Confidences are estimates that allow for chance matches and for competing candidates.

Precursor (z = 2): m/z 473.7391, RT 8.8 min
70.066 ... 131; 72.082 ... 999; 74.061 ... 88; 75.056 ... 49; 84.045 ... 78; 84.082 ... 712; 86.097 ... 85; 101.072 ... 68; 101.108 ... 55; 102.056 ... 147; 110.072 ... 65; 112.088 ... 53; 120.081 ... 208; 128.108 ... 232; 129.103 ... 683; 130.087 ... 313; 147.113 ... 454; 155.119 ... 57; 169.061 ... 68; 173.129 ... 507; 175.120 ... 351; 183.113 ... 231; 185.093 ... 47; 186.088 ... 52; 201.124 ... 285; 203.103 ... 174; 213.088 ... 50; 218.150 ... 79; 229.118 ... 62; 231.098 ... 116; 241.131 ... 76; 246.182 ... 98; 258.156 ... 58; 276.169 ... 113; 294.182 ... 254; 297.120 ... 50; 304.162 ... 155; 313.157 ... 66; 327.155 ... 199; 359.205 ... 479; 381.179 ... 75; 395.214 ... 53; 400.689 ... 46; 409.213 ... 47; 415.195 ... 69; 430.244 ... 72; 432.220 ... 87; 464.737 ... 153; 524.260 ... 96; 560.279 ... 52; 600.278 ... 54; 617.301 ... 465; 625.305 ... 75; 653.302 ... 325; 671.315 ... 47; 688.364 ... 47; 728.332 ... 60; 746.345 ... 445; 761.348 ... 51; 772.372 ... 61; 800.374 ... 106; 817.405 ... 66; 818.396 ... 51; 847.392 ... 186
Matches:
1. TRHEEFK [0.99]
Theoretical neutral mass: 945.4668 Da | Cleavages seen: 5 of 6 | Organism: Homo sapiens | Observed mass: 945.464 Da
Assigned peaks:
a1+ 74.061
Imm-E-H2O 84.045
Imm-K-NH3 84.082
Imm-K 101.108
Imm-E 102.056
Imm-H 110.072
Imm-R-NH3 112.088
Imm-F 120.081
y1-H2O+ 129.103
y1-NH3+ 130.087
y1+ 147.113
b2-NH3+ 241.131
b2+ 258.156
y2-H2O+ 276.169
y2+ 294.182
b5++ 327.155
b3+ 395.214
b6++ 400.689
parent-H2O++ 464.737
b4+ 524.260
a5+ 625.305
b5+ 653.302
y5-H2O+ 671.315
a6+ 772.372
b6+ 800.374

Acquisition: Taxonomy: Homo sapiens. Experimental condition: treatment: vehicle (DMSO); time: 7 h; method: label-free. Proteins were proteolysed with trypsin. Fragmented by HCD.